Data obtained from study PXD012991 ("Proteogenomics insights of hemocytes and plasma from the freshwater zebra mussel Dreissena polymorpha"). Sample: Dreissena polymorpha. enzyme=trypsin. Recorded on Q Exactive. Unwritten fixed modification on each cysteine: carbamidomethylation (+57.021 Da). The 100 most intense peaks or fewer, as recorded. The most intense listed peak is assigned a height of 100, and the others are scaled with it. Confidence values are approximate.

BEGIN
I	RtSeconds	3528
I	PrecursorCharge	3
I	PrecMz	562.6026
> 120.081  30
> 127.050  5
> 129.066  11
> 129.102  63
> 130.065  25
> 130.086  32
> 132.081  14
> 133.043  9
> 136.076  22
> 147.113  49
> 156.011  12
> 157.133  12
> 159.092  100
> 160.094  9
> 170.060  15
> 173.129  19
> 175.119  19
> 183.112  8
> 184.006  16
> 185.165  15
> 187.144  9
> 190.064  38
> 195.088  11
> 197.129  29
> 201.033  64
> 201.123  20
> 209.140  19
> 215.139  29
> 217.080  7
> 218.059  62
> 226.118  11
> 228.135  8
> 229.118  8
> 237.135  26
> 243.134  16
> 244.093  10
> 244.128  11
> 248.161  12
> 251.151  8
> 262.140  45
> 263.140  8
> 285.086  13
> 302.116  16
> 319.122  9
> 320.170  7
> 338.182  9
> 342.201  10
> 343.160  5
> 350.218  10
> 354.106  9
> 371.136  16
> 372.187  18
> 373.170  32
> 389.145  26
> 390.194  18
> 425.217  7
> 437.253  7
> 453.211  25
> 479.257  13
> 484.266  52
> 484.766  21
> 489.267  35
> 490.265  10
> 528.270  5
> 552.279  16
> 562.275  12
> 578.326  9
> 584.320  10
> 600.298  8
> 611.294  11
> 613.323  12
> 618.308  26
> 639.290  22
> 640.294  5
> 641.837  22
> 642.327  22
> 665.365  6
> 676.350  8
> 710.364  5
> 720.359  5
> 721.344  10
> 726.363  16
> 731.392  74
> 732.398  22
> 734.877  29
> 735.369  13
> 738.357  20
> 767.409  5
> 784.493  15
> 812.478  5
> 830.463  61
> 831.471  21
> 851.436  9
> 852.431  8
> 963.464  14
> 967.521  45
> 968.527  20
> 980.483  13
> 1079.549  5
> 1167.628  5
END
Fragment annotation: 129.10 y1-H2O, 130.09 y1-NH3, 133.04 immonium C(cam), 147.11 y1, 159.09 immonium W, 160.09 immonium W isotope, 173.13 internal SI-CO, 183.11 internal SI-H2O, 190.06 a2, 201.12 internal SI, 209.14 internal HV-CO, 215.14 internal IE-CO, 218.06 b2, 228.14 internal VQ, 229.12 internal EV, 237.14 internal HV, 243.13 internal IE, 244.09 internal QD, 244.13 y2-H2O, 251.15 internal IH, 262.14 y2, 302.12 internal WD, 320.17 internal SIH-H2O, 338.18 internal SIH, 342.20 internal VIE, 343.16 internal VQD, 350.22 internal IHV, 371.14 internal WDS-H2O, 372.19 y3-H2O, 373.17 y3-NH3, 389.15 internal WDS, 390.19 y3, 437.25 internal SIHV, 453.21 internal DSIH, 484.27 y8++, 484.77 y8++ isotope, 489.27 y4, 584.32 y10++, 600.30 y5-H2O, 618.31 y5, 641.84 y11++, 726.36 y12-NH3++, 731.39 y6, 732.40 y6 isotope, 734.88 y12++, 830.46 y7, 831.47 y7 isotope, 967.52 y8, 968.53 y8 isotope, 1167.63 y10
Proposed peptides:
#1 GCWDSIHVIEVQDK	99%
Mods: only the fixed ones; Calculated mass: 1684.7879 Da; Precursor error: -1.1 ppm; Bond coverage: 11 of 13